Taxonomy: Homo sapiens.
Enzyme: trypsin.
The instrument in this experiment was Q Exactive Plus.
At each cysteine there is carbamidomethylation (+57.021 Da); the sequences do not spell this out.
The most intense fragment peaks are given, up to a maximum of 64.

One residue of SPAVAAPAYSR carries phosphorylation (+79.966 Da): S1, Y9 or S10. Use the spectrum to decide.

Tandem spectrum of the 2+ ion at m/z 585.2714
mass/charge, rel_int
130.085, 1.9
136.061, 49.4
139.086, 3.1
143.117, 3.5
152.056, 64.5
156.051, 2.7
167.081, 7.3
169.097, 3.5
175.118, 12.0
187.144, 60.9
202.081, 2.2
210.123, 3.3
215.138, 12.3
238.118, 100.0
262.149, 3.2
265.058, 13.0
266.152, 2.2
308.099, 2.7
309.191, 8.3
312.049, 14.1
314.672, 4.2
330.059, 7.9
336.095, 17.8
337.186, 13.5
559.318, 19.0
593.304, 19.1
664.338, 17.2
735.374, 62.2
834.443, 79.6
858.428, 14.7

The fragment evidence, y5 at 593.304, y7 at 735.374 and y8 at 834.443, agrees with S1 but not with Y9. Localization to S1 is in line with y5 at 593.304, y7 at 735.374 and y8 at 834.443; localization to S10 is not. Assigned site S1: S(+79.97)PAVAAPAYSR.

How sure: 0.99
Matched peaks: 167.081 = b2-H3PO4, 169.097 = internal PA, 175.118 = y1, 238.118 = b3-H3PO4, 262.149 = y2, 265.058 = b2, 308.099 = a3, 336.095 = b3, 337.186 = b4-H3PO4, 593.304 = y5, 664.338 = y6, 735.374 = y7, 834.443 = y8